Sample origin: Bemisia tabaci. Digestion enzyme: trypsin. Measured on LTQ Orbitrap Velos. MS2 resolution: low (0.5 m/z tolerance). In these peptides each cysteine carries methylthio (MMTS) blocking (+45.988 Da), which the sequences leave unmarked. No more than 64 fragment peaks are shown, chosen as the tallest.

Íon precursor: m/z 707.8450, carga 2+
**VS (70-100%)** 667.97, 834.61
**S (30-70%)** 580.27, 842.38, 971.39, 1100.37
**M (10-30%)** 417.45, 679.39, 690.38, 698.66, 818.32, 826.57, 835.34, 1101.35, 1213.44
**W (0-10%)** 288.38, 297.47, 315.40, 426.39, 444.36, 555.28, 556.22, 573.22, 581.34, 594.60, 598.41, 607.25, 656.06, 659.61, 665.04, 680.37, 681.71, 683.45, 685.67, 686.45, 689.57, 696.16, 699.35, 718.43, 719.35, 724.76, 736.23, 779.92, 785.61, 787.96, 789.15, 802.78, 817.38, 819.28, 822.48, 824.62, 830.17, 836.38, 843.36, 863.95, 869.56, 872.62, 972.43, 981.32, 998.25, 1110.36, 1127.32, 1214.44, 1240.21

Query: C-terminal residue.
Arginine (R).

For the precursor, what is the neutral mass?
1413.675 Da, the result of (m/z minus 1.00728) times 2.

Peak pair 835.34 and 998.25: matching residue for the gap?
The spacing comes out at 162.91. That corresponds to tyrosine (Y), residue mass 163.06.

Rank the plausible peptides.
* NSLEEYVYELR (99%)

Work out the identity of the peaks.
{"315.40": "b(3)", "417.45": "y(3)", "444.36": "b(4)", "555.28": "b(5)-H2O", "573.22": "b(5)", "580.27": "y(4)", "581.34": "y(4) M+1", "607.25": "y(9)^2", "679.39": "y(5)", "680.37": "y(5) M+1", "698.66": "p-H2O^2", "736.23": "b(6)", "817.38": "b(7)-H2O", "818.32": "b(7)-NH3", "819.28": "b(7)-NH3 M+1", "835.34": "b(7)", "836.38": "b(7) M+1", "842.38": "y(6)", "843.36": "y(6) M+1", "971.39": "y(7)", "972.43": "y(7) M+1", "981.32": "b(8)-NH3", "998.25": "b(8)", "1100.37": "y(8)", "1101.35": "y(8) M+1", "1110.36": "b(9)-NH3", "1127.32": "b(9)", "1213.44": "y(9)", "1214.44": "y(9) M+1"}

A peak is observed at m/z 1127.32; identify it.
You are looking at b(9) at m/z 1127.32, which corresponds to the first 9 residues (NSLEEYVYE), charge 1+.